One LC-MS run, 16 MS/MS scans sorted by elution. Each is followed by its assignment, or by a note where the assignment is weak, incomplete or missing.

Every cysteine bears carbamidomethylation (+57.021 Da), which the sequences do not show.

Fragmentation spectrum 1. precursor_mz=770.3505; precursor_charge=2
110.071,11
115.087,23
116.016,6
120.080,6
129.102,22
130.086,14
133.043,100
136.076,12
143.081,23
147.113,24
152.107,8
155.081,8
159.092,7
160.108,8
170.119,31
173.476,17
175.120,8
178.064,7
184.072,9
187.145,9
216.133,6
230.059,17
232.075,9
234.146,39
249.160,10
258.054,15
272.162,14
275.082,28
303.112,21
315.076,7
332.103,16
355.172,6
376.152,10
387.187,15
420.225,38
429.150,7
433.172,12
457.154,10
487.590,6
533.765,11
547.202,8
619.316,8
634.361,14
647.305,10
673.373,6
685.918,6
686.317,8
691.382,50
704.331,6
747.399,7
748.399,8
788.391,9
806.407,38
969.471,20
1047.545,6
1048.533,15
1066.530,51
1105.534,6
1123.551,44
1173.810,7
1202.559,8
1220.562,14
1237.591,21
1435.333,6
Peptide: AACNGPYDGK[+86.0368]WSK - 0.90
Modified residues: hydroxyisobutyrylation on K10
Chemical formula: C67H98N18O22S
Calculated monoisotopic mass: 1538.6824 Da
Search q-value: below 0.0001
From protein: Glyoxalase domain-containing protein 4 (Glod4, Q9CPV4)
Peak identities: a2 = 115.09 | y1-H2O = 129.10 | y1-NH3 = 130.09 | C(cam) immonium = 133.04 | Y immonium = 136.08 | b2 = 143.08 | y1 = 147.11 | internal GP = 155.08 | W immonium = 159.09 | y2-H2O = 216.13 | internal AC = 232.08 | y2 = 234.15 | internal GK[+86.0368] = 272.16 | internal CN = 275.08 | b3 = 303.11 | internal CNG = 332.10 | internal PYD = 376.15 | internal DGK[+86.0368] = 387.19 | y3 = 420.23 | internal GPYD = 433.17 | b5-NH3 = 457.15 | y8 2+ = 533.77 | y4 = 634.36 | internal PYDGK[+86.0368] = 647.31 | y5-H2O = 673.37 | y5 = 691.38 | y6-H2O = 788.39 | y6 = 806.41 | y7 = 969.47 | y8 = 1066.53 | y9-H2O = 1105.53 | y9 = 1123.55 | y10-NH3 = 1220.56 | y10 = 1237.59

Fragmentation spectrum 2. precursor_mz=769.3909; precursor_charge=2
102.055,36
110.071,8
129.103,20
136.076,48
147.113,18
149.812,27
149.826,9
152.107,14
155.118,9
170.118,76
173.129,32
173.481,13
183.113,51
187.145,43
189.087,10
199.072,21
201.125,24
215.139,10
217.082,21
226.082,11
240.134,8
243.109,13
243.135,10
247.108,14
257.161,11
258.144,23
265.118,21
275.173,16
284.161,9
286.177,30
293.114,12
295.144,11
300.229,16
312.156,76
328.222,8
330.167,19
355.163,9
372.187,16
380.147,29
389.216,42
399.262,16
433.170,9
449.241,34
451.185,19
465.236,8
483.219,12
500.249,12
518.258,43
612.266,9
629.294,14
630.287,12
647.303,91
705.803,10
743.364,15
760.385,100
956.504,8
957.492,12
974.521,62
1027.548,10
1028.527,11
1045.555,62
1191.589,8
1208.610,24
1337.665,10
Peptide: LSEYAK[+86.0368]IEENQK - 0.90
Modified residues: hydroxyisobutyrylation on K6
Chemical formula: C67H108N16O25
Calculated monoisotopic mass: 1536.7672 Da
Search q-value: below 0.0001
From protein: Calcium-dependent secretion activator 1 (Cadps, Q80TJ1)
Peak identities: E immonium = 102.06 | y1-H2O = 129.10 | Y immonium = 136.08 | y1 = 147.11 | a2 = 173.13 | b2-H2O = 183.11 | internal SE-CO = 189.09 | internal SE-H2O = 199.07 | b2 = 201.13 | internal IE-CO = 215.14 | internal SE = 217.08 | internal NQ = 243.11 | internal IE = 243.14 | y2-H2O = 257.16 | y2-NH3 = 258.14 | internal EY-CO = 265.12 | y2 = 275.17 | internal AK[+86.0368] = 286.18 | internal EY = 293.11 | internal K[+86.0368]I-CO = 300.23 | b3-H2O = 312.16 | internal K[+86.0368]I = 328.22 | b3 = 330.17 | y3-NH3 = 372.19 | internal SEY = 380.15 | y3 = 389.22 | internal AK[+86.0368]I = 399.26 | internal YAK[+86.0368] = 449.24 | internal SEYA = 451.19 | y4-H2O = 500.25 | y4 = 518.26 | y5-H2O = 629.29 | y5 = 647.30 | y6-NH3 = 743.36 | y6 = 760.39 | y7-H2O = 956.50 | y7-NH3 = 957.49 | y7 = 974.52 | y8-H2O = 1027.55 | y8-NH3 = 1028.53 | y8 = 1045.56 | y9-NH3 = 1191.59 | y9 = 1208.61 | y10 = 1337.67

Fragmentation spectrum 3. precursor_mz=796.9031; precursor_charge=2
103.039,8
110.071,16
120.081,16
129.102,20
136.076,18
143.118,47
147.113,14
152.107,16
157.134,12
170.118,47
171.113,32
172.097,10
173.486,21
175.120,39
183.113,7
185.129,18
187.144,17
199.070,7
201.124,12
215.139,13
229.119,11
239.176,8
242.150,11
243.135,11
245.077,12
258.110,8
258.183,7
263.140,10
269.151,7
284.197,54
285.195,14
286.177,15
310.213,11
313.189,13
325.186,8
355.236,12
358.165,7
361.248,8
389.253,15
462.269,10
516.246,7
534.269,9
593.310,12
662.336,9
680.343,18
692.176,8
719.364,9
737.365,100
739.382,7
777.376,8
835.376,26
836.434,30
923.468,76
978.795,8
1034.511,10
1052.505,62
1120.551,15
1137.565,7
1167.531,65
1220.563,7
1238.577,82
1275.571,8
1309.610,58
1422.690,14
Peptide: GILAADESVGSM[+15.9949]AK[+72.0211]R - 0.90
Modified residues: oxidation on M12 and lactylation on K14
Chemical formula: C65H113N19O25S
Calculated monoisotopic mass: 1591.7876 Da
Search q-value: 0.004
From protein: Fructose-bisphosphate aldolase C (Aldoc, P05063)
Peak identities: a2 = 143.12 | internal LA-CO = 157.13 | b2 = 171.11 | y1 = 175.12 | internal LA = 185.13 | internal DE = 245.08 | internal AAD = 258.11 | b3 = 284.20 | b4 = 355.24 | y4 = 593.31 | y5-H2O = 662.34 | y5 = 680.34 | y6 = 737.37 | y7 = 836.43 | y8 = 923.47 | y9 = 1052.51 | y10 = 1167.53 | y11-H2O = 1220.56 | y11 = 1238.58 | y12 = 1309.61 | y13 = 1422.69

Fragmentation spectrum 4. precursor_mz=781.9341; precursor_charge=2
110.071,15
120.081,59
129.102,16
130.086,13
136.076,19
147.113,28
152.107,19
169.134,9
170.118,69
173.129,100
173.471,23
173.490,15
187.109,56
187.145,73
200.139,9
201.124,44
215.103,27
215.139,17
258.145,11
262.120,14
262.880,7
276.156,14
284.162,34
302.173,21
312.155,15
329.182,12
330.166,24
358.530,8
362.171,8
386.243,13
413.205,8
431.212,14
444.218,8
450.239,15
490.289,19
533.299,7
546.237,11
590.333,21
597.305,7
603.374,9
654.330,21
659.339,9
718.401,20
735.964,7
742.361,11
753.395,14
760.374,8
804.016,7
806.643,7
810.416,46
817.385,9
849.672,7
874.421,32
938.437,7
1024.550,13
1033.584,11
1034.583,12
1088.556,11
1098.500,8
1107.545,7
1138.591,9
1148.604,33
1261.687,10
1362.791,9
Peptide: SLTLDTK[+86.0368]DLTIEK - 0.90
Modified residues: hydroxyisobutyrylation on K7
Chemical formula: C68H119N15O26
Calculated monoisotopic mass: 1561.8451 Da
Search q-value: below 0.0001
From protein: Leukotriene A-4 hydrolase (Lta4h, P24527)
Peak identities: y1-H2O = 129.10 | y1-NH3 = 130.09 | y1 = 147.11 | a2 = 173.13 | b2 = 201.12 | y2-H2O = 258.15 | y2 = 276.16 | b3-H2O = 284.16 | b3 = 302.17 | internal TLD-H2O = 312.16 | internal TLD = 330.17 | internal DTK[+86.0368]-H2O = 413.21 | internal DTK[+86.0368] = 431.21 | y4 = 490.29 | y5 = 603.37 | y6 = 718.40 | y8 = 1033.58 | y8 iso1 = 1034.58 | y9 = 1148.60 | y10 = 1261.69

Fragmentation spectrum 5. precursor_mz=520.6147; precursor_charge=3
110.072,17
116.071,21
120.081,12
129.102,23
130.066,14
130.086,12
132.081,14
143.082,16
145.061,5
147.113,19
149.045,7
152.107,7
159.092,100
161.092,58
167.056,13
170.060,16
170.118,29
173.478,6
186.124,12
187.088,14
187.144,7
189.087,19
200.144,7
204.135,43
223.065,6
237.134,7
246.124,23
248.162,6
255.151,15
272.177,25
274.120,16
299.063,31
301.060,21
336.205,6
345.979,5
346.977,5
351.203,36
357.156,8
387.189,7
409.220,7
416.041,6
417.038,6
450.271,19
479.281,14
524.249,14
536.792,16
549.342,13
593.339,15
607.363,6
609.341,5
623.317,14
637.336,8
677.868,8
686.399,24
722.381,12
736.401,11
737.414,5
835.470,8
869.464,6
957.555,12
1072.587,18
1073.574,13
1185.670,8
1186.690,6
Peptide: TSWLDGK[+86.0368]HVVFGK - 0.90
Modified residues: hydroxyisobutyrylation on K7
Chemical formula: C73H110N18O20
Calculated monoisotopic mass: 1558.8144 Da
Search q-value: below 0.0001
From protein: Peptidyl-prolyl cis-trans isomerase B (Ppib, P24369)
Peak identities: H immonium = 110.07 | F immonium = 120.08 | y1-H2O = 129.10 | y1-NH3 = 130.09 | y1 = 147.11 | W immonium = 159.09 | a2 = 161.09 | y2-H2O = 186.12 | b2 = 189.09 | y2 = 204.14 | internal HV = 237.13 | internal SW-CO = 246.12 | internal SW = 274.12 | internal HVV = 336.21 | y3 = 351.20 | b3-H2O = 357.16 | internal DGK[+86.0368] = 387.19 | internal GK[+86.0368]H = 409.22 | y4 = 450.27 | y8 2+ = 479.28 | internal DGK[+86.0368]H = 524.25 | y9 2+ = 536.79 | y5 = 549.34 | y10 2+ = 593.34 | y11-NH3 2+ = 677.87 | y6 = 686.40 | y8 = 957.56 | y9 = 1072.59 | y10 = 1185.67

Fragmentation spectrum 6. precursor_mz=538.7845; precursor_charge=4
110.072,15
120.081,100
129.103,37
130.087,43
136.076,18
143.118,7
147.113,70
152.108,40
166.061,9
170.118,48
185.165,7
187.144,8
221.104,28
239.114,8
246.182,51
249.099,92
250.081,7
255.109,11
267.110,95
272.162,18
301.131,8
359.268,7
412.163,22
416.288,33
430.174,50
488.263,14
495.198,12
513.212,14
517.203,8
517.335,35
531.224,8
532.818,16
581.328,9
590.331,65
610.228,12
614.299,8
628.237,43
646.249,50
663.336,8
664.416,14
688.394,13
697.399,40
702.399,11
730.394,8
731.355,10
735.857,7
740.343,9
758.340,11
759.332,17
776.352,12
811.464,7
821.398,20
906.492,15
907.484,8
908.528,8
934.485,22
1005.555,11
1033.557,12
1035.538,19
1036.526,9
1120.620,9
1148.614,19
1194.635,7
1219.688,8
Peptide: EHYTDLK[+86.0368]DRPFFTGLVK - 0.90
Modified residues: hydroxyisobutyrylation on K7
Chemical formula: C100H150N24O29
Calculated monoisotopic mass: 2151.1001 Da
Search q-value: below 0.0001
Peak identities: H immonium = 110.07 | F immonium = 120.08 | y1-H2O = 129.10 | y1-NH3 = 130.09 | Y immonium = 136.08 | y1 = 147.11 | a2 = 239.11 | y2 = 246.18 | b2-H2O = 249.10 | b2 = 267.11 | internal TGL = 272.16 | internal HY = 301.13 | y3 = 359.27 | b3-H2O = 412.16 | y4 = 416.29 | b3 = 430.17 | b4-H2O = 513.21 | internal HYTD = 517.20 | y5 = 517.34 | b4 = 531.22 | y9 2+ = 532.82 | y10-H2O 2+ = 581.33 | y10 2+ = 590.33 | b5-H2O = 628.24 | b5 = 646.25 | y11-H2O 2+ = 688.39 | y11 2+ = 697.40 | b11-H2O 2+ = 735.86 | b6 = 759.33 | y8 = 908.53

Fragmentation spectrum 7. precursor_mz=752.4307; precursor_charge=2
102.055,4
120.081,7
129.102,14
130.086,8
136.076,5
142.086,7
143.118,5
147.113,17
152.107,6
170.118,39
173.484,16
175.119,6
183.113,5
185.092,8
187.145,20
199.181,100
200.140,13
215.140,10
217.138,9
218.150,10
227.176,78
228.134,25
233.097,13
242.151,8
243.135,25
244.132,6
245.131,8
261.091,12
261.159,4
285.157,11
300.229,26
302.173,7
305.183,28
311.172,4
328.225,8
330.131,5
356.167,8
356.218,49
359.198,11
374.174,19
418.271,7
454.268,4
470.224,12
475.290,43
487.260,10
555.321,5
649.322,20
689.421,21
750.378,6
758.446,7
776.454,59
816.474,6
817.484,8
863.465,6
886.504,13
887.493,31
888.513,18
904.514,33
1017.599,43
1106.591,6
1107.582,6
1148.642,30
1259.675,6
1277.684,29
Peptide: LLEMLQSK[+86.0368]GLSAK - 0.90
Modified residues: hydroxyisobutyrylation on K8
Chemical formula: C66H118N16O21S
Calculated monoisotopic mass: 1502.8378 Da
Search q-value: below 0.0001
From protein: ELKS/Rab6-interacting/CAST family member 1 (Erc1, Q99MI1)
Peak identities: E immonium = 102.06 | y1-H2O = 129.10 | y1-NH3 = 130.09 | y1 = 147.11 | a2 = 199.18 | y2-H2O = 200.14 | internal LE-CO = 215.14 | internal ML-CO = 217.14 | y2 = 218.15 | b2 = 227.18 | internal EM-CO = 233.10 | internal LQ = 242.15 | internal LE = 243.14 | internal ML = 245.13 | internal EM = 261.09 | internal SK[+86.0368] = 302.17 | y3 = 305.18 | a3 = 328.23 | internal LEM-H2O = 356.17 | b3 = 356.22 | internal LEM = 374.17 | y4 = 418.27 | y5 = 475.29 | b4 = 487.26 | y6 = 689.42 | y7-H2O = 758.45 | y7 = 776.45 | y8-H2O = 886.50 | y8-NH3 = 887.49 | y8 = 904.51 | y9 = 1017.60 | y10 = 1148.64 | y11-H2O = 1259.68 | y11 = 1277.68

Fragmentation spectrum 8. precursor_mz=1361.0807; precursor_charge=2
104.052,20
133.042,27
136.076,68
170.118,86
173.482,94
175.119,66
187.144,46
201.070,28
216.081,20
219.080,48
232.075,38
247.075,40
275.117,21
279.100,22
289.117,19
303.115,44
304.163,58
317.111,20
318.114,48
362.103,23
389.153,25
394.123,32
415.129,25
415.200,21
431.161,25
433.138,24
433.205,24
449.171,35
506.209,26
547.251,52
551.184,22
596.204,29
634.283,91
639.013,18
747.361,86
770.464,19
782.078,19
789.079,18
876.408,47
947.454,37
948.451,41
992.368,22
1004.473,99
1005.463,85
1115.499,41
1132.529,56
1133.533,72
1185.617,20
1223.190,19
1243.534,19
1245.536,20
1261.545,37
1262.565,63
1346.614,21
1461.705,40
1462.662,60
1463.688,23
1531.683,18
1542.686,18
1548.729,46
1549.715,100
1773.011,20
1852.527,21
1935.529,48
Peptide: YDDMAACMK[+86.0368]SVTEQGAELSNEER selected as M+1 - 0.90
Modified residues: hydroxyisobutyrylation on K9
Chemical formula: C109H174N30O45S3
Calculated monoisotopic mass: 2719.1411 Da
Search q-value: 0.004
Peak identities: M immonium = 104.05 | C(cam) immonium = 133.04 | Y immonium = 136.08 | y1 = 175.12 | internal DM-CO = 219.08 | internal AC = 232.08 | internal DM = 247.08 | b2 = 279.10 | internal AAC = 303.12 | y2 = 304.16 | internal DMA = 318.11 | internal DDM = 362.10 | internal DMAA = 389.15 | b3 = 394.12 | y3-H2O = 415.20 | internal DDMA = 433.14 | y3 = 433.21 | internal CMK[+86.0368] = 506.21 | y4 = 547.25 | b5 = 596.20 | y5 = 634.28 | y6 = 747.36 | y7 = 876.41 | y8 = 947.45 | y8 iso1 = 948.45 | y9 = 1004.47 | y10-NH3 = 1115.50 | y10 = 1132.53 | y10 iso1 = 1133.53 | y11-H2O = 1243.53 | y11 = 1261.55 | y13 = 1461.71 | y14-NH3 = 1531.68 | y14 = 1548.73

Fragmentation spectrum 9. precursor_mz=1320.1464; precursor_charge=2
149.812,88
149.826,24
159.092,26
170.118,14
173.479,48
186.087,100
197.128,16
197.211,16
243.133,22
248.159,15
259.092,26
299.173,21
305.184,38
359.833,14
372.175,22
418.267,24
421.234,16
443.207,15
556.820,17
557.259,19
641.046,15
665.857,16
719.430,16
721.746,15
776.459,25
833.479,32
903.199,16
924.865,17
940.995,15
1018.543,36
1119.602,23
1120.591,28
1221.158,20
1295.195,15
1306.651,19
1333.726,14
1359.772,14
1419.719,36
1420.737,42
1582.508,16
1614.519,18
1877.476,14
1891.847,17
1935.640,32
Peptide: GQIEEAGWSYVGGWTGQGGSK[+86.0368]LGTK - 0.90
Modified residues: hydroxyisobutyrylation on K21
Chemical formula: C117H175N31O39
Calculated monoisotopic mass: 2638.2663 Da
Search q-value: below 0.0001
From protein: ATP-dependent 6-phosphofructokinase, muscle type (Pfkm, P47857)
Peak identities: W immonium = 159.09 | b2 = 186.09 | y2 = 248.16 | b3 = 299.17 | y3 = 305.18 | internal IEE = 372.18 | y4 = 418.27 | b5 = 557.26 | y6 = 719.43 | y7 = 776.46 | y8 = 833.48 | y10 = 1018.54 | y11 = 1119.60 | y14 = 1419.72

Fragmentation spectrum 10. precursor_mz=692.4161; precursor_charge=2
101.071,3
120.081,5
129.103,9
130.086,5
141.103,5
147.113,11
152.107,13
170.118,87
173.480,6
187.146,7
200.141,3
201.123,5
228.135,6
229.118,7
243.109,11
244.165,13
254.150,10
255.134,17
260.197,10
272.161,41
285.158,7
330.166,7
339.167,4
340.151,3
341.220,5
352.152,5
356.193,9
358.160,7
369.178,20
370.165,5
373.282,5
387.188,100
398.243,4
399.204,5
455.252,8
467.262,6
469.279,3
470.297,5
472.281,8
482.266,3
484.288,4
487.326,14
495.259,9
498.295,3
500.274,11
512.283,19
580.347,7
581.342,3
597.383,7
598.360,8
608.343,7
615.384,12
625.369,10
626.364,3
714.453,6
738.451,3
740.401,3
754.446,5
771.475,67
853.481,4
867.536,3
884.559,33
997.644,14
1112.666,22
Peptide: GK[+86.0368]DLIGVQNLLK - 0.90
Modified residues: hydroxyisobutyrylation on K2
Chemical formula: C62H110N16O19
Calculated monoisotopic mass: 1382.8133 Da
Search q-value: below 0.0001
From protein: Spectrin alpha chain, non-erythrocytic 1 (Sptan1, P16546)
Peak identities: Q immonium = 101.07 | y1-H2O = 129.10 | y1-NH3 = 130.09 | y1 = 147.11 | internal VQ-CO = 200.14 | internal DL-CO = 201.12 | internal VQ = 228.14 | internal DL = 229.12 | internal QN = 243.11 | a2 = 244.17 | b2-H2O = 254.15 | b2-NH3 = 255.13 | y2 = 260.20 | b2 = 272.16 | internal GVQ = 285.16 | internal K[+86.0368]D = 330.17 | internal NLL = 341.22 | internal QNL = 356.19 | b3-H2O = 369.18 | b3-NH3 = 370.17 | y3 = 373.28 | b3 = 387.19 | internal IGVQ = 398.24 | internal QNLL = 469.28 | y4-NH3 = 470.30 | a4 = 472.28 | b4-H2O = 482.27 | y4 = 487.33 | b4 = 500.27 | y5-NH3 = 598.36 | y5 = 615.38 | y6 = 714.45 | y7-NH3 = 754.45 | y7 = 771.48 | y8-NH3 = 867.54 | y8 = 884.56 | y9 = 997.64 | y10 = 1112.67

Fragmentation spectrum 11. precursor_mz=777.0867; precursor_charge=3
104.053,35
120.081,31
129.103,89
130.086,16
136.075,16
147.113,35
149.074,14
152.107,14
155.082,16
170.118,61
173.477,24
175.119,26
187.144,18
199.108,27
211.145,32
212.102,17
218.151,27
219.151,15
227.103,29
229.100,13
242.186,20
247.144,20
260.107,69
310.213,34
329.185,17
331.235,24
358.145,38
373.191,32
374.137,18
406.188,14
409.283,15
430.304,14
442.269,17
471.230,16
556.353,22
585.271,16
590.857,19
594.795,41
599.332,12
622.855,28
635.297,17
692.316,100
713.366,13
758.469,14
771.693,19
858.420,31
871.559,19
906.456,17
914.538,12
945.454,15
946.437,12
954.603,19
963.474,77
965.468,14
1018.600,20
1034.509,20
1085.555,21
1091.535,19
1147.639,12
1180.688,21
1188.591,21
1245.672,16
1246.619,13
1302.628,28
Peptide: MKPLVVFVLGGPGAGK[+86.0368]GTQCAR - 0.90
Modified residues: hydroxyisobutyrylation on K16
Chemical formula: C103H173N29O28S2
Calculated monoisotopic mass: 2328.2446 Da
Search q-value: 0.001
From protein: UMP-CMP kinase (Cmpk1, Q9DBP5)
Peak identities: M immonium = 104.05 | F immonium = 120.08 | y1 = 175.12 | internal GGP = 212.10 | internal PLV = 310.21 | internal GK[+86.0368]G = 329.19 | y3 = 406.19 | internal PLVV = 409.28 | internal PLVVF = 556.35 | y11 2+ = 594.80 | y5 = 635.30 | y6 = 692.32 | y7 = 906.46 | y8-H2O = 945.45 | y8-NH3 = 946.44 | y8 = 963.47 | y9 = 1034.51 | y10 = 1091.54 | y11 = 1188.59 | y13 = 1302.63

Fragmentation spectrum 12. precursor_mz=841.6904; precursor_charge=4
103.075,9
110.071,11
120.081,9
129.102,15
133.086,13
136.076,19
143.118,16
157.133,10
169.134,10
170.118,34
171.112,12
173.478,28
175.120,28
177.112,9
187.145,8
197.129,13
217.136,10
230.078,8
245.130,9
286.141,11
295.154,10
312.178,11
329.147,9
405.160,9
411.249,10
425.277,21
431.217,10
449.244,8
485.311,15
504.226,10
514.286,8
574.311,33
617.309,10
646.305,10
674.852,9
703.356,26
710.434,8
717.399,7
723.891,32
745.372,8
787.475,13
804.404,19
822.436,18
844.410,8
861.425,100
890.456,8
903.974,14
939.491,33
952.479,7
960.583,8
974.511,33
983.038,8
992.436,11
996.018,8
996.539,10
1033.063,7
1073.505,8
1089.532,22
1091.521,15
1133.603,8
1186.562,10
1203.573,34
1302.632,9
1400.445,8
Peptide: VPFCLQSCVKPLK[+86.0368]YAIAVNDLGTEYVHR - 0.75; else VPFCLQSCVK[+86.0368]PLKYAIAVNDLGTEYVHR - 0.10
The doubt is over which residue is modified.
From protein: Glutaminase kidney isoform, mitochondrial (Gls, D3Z7P3)
Peak identities, taking the likeliest candidate: H immonium = 110.07 | F immonium = 120.08 | Y immonium = 136.08 | internal AV-CO = 143.12 | a2 = 169.13 | internal AV = 171.11 | y1 = 175.12 | b2 = 197.13 | internal PF-CO = 217.14 | internal ND = 230.08 | internal PF = 245.13 | internal DLG = 286.14 | y2-NH3 = 295.15 | y2 = 312.18 | internal VND = 329.15 | internal PFC = 405.16 | y3 = 411.25 | internal PLK[+86.0368] = 425.28 | y7 2+ = 431.22 | internal K[+86.0368]YA = 449.24 | b4 = 504.23 | y4 = 574.31 | b5 = 617.31 | internal PFCLQ = 646.31 | y5 = 703.36 | b6 = 745.37 | y6 = 804.40 | b13 2+ = 822.44 | y7-NH3 = 844.41 | y7 = 861.43 | b14 2+ = 903.97 | b15 2+ = 939.49 | y8 = 974.51 | b8 = 992.44 | b16 2+ = 996.02 | b9-H2O = 1073.51 | y9 = 1089.53 | b9 = 1091.52 | y10-NH3 = 1186.56 | y10 = 1203.57 | y11 = 1302.63

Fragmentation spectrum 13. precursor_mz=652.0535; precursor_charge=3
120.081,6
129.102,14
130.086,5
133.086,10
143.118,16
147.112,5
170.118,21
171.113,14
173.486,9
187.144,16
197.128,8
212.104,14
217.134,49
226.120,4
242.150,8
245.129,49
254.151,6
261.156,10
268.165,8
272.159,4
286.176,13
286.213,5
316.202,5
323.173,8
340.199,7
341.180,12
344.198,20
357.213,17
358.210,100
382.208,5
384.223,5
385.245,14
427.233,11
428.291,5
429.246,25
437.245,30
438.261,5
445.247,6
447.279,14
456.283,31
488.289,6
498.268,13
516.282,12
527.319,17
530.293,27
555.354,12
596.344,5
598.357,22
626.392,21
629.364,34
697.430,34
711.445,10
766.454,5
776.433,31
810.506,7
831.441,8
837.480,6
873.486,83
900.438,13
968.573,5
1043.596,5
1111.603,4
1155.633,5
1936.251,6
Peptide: VAAK[+86.0368]VAALTGLPFVTAPNK - 0.90
Modified residues: hydroxyisobutyrylation on K4
Chemical formula: C91H152N22O25
Calculated monoisotopic mass: 1953.1299 Da
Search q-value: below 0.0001
From protein: Fumarate hydratase, mitochondrial (Fh, P97807)
Peak identities: F immonium = 120.08 | y1-H2O = 129.10 | y1-NH3 = 130.09 | a2 = 143.12 | y1 = 147.11 | b2 = 171.11 | internal PN = 212.10 | internal PF-CO = 217.13 | b3 = 242.15 | internal PF = 245.13 | internal LTG-H2O = 254.15 | y2 = 261.16 | internal GLP = 268.17 | internal LTG = 272.16 | internal AK[+86.0368] = 286.18 | y3-H2O = 340.20 | y3-NH3 = 341.18 | internal PFV = 344.20 | internal AAK[+86.0368] = 357.21 | y3 = 358.21 | internal AK[+86.0368]V = 385.25 | a4 = 428.29 | y4 = 429.25 | y8 2+ = 437.25 | internal PFVT = 445.25 | b9-H2O 2+ = 447.28 | b4 = 456.28 | internal PFVTA = 516.28 | y5 = 530.29 | b5 = 555.35 | b6 = 626.39 | y6 = 629.36 | b7 = 697.43 | y7 = 776.43 | b8 = 810.51 | y8 = 873.49 | b10 = 968.57 | y10 = 1043.60

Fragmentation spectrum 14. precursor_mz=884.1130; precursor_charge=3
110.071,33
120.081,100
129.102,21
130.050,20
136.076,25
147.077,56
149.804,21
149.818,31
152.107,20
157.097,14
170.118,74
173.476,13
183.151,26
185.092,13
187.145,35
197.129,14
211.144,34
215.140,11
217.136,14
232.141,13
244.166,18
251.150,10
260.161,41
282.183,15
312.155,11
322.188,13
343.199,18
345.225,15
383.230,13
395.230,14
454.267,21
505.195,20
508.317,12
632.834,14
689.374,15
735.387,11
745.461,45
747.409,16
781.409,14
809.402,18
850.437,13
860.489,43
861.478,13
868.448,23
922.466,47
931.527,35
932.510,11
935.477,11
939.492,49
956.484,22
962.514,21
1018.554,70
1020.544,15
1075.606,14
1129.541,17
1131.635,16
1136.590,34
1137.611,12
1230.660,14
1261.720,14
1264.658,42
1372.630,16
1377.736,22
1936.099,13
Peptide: SPPLLGSESPYEDFLSADSK[+86.0368]VLGR - 0.90
Modified residues: hydroxyisobutyrylation on K20
Chemical formula: C118H184N28O41
Calculated monoisotopic mass: 2649.3174 Da
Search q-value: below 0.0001
From protein: Microtubule-associated protein 1B (Map1b, P14873)
Peak identities: F immonium = 120.08 | Y immonium = 136.08 | a2 = 157.10 | b2 = 185.09 | y2 = 232.14 | y3 = 345.23 | b4 = 395.23 | internal PYED = 505.20 | b5 = 508.32 | y6 = 745.46 | b8 = 781.41 | b9-H2O = 850.44 | y7 = 860.49 | b9 = 868.45 | y8 = 931.53 | y16 2+ = 935.48 | y9 = 1018.55 | y10 = 1131.64 | b13 = 1372.63

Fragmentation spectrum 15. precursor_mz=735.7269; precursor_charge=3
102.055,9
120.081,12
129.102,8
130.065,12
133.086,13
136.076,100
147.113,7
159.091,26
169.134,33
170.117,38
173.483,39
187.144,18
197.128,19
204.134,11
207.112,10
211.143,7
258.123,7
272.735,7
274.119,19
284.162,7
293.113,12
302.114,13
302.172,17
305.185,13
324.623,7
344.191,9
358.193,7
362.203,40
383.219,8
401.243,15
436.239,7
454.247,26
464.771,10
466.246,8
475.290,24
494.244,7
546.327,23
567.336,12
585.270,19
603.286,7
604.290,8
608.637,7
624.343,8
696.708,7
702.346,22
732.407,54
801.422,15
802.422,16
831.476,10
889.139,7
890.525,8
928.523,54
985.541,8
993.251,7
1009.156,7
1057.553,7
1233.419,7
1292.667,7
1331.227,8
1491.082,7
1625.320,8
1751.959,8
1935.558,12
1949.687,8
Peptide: DWSK[+86.0368]VVLAYEPVWAIGTGK - 0.90
Modified residues: hydroxyisobutyrylation on K4
Chemical formula: C105H157N23O29
Calculated monoisotopic mass: 2204.1518 Da
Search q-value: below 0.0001
From protein: Triosephosphate isomerase (Tpi1, P17751)
Peak identities: E immonium = 102.06 | y1-H2O = 129.10 | Y immonium = 136.08 | y1 = 147.11 | W immonium = 159.09 | internal PV-CO = 169.13 | internal PV = 197.13 | y2 = 204.13 | internal WA = 258.12 | a2 = 274.12 | internal SK[+86.0368]-H2O = 284.16 | internal YE = 293.11 | b2 = 302.11 | internal SK[+86.0368] = 302.17 | y3 = 305.19 | y4-H2O = 344.19 | y7-NH3 2+ = 358.19 | y4 = 362.20 | internal SK[+86.0368]V = 401.24 | internal PVWA = 454.25 | y9 2+ = 464.77 | y5 = 475.29 | y6 = 546.33 | b4-H2O = 585.27 | b4 = 603.29 | b5 = 702.35 | y7 = 732.41 | b6 = 801.42 | y8 = 831.48 | y9 = 928.52 | b8 = 985.54 | y10 = 1057.55

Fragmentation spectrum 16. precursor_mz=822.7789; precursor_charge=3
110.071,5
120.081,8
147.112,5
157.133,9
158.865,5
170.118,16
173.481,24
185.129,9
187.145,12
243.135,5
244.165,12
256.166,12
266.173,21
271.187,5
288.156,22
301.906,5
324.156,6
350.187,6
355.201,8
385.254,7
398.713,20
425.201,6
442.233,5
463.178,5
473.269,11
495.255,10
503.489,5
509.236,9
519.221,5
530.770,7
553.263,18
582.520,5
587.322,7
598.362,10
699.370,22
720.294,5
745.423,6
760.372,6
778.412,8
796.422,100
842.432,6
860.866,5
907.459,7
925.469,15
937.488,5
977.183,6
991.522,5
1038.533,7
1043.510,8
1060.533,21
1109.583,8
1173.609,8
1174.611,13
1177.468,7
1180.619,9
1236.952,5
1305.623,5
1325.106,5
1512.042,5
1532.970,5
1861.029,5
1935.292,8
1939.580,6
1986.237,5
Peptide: GLK[+86.0368]NVFDEAILAALEPPETQPK - 0.85
Modified residues: hydroxyisobutyrylation on K3
Chemical formula: C112H180N26O36
Calculated monoisotopic mass: 2465.3054 Da
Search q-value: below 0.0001
From protein: Isoform 1 of Cell division control protein 42 homolog (Cdc42, P60766-1)
Peak identities: F immonium = 120.08 | y1 = 147.11 | internal AI-CO = 157.13 | internal AI = 185.13 | internal LE = 243.14 | y2 = 244.17 | internal LAA = 256.17 | internal EPP = 324.16 | y6 2+ = 350.19 | y3-NH3 = 355.20 | y7 2+ = 398.71 | internal PPET = 425.20 | y4 = 473.27 | b8 2+ = 495.26 | b9 2+ = 530.77 | internal PPETQ = 553.26 | b10 2+ = 587.32 | b5 = 598.36 | y6 = 699.37 | b6 = 745.42 | y7-H2O = 778.41 | y7 = 796.42 | b7-H2O = 842.43 | y8-H2O = 907.46 | y8 = 925.47 | y9 = 1038.53 | b9-NH3 = 1043.51 | b9 = 1060.53 | y10 = 1109.58 | b10 = 1173.61 | y11 = 1180.62

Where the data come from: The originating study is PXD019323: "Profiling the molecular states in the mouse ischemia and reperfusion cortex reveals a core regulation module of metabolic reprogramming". The origin of the sample is Mus musculus. Protein digestion was performed with trypsin. The peptide ions were fragmented by HCD; the mass spectrometer was Q Exactive Plus.